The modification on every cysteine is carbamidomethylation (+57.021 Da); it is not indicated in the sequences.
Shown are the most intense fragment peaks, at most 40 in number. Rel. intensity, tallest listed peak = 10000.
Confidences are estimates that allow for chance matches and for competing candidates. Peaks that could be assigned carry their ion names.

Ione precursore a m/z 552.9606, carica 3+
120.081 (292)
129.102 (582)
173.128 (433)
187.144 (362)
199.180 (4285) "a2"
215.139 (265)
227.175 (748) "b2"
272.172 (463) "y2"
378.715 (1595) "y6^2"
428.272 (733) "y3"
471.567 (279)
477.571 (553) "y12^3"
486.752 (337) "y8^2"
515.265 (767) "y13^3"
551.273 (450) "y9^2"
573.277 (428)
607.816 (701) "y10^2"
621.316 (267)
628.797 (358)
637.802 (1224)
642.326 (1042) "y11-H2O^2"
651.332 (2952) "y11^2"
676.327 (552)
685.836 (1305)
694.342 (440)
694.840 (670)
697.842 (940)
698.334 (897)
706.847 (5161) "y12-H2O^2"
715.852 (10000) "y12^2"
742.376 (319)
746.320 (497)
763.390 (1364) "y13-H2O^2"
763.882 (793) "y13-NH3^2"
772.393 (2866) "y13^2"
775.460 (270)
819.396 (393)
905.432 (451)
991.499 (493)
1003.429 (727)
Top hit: LIESLETDRGDRPR
Estimated probability: 0.99
PTMs: none
Monoisotopic mass: 1655.8591 Da
Mass error: +0.5 ppm
Cleavages seen: 9 of 13
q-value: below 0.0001
Protein match: Peptidyl-prolyl cis-trans isomerase (KIW84_066604, A0A9D5ABT5)
Protein positions: 222-235
Precursor neutral mass: 1655.860 Da
Order not fixed by the main ion series: T7-D8, R9-D11, P13-R14

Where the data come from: The sample was obtained from Lathyrus oleraceus. Sample details: material: chloroplast membrane fraction; extract: sucrose gradient membrane fraction, in-gel tryptic digest. Proteolysis was carried out with trypsin. The mass spectrometer was Orbitrap Eclipse.